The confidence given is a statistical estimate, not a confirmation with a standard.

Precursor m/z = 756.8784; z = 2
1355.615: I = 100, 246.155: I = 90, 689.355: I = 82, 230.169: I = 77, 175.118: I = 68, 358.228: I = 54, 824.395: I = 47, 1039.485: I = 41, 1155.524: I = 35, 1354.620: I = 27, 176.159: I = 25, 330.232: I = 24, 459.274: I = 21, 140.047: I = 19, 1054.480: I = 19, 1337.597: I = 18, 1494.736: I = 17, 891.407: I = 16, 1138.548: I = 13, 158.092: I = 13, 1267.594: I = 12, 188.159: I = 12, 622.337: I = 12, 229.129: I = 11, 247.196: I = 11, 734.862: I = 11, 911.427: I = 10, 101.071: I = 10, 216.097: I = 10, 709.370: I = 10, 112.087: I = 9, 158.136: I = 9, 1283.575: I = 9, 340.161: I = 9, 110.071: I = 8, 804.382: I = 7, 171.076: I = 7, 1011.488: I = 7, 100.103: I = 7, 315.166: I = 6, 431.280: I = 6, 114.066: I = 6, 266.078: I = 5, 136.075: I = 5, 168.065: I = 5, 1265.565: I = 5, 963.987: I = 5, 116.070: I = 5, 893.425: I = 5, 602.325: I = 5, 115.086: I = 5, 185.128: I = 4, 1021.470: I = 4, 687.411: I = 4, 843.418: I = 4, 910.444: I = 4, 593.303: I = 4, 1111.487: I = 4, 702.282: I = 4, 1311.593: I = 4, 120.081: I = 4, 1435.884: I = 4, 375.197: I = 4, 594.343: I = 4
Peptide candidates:
1. [TMT6plex]-QTYSDSQVEAR - 0.99
Modified residues: a TMT 6/10/11-plex tag on the N-terminus; Chemical formula: C60[13C]4H102N17[15N]O24; Calculated mass: 1511.7419 Da; Matched intensity: 67%; Cleavages seen: 10 of 10; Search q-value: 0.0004; From protein: C2 domain-containing protein (NEMVEDRAFT_v1g242883, A7S4Y1); Organism: Nematostella vectensis
Explained peaks:
101.071: imm(Q)
112.087: imm(R-NH3)
136.075: imm(Y)
158.092: y1-NH3
175.118: y1
216.097: SQ internal
229.129: y2-NH3
230.169: whole tag
246.155: y2
315.166: SQV internal
330.232: a1
358.228: b1
375.197: y3
431.280: a2
459.274: b2
594.343: a3
602.325: y5
622.337: b3
689.355: y6
709.370: b4
804.382: y7
824.395: b5
891.407: y8
893.425: b6-H2O
911.427: b6
1011.488: a7
1021.470: b7-H2O
1039.485: b7
1054.480: y9
1138.548: b8
1155.524: y10
1267.594: b9

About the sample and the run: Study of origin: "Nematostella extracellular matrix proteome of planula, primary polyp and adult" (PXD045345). The sample under study is from Nematostella vectensis. Experimental condition: material: decellularized mesoglea (extracellular matrix). The sample was digested using trypsin. The experiment used Q Exactive as its mass spectrometer.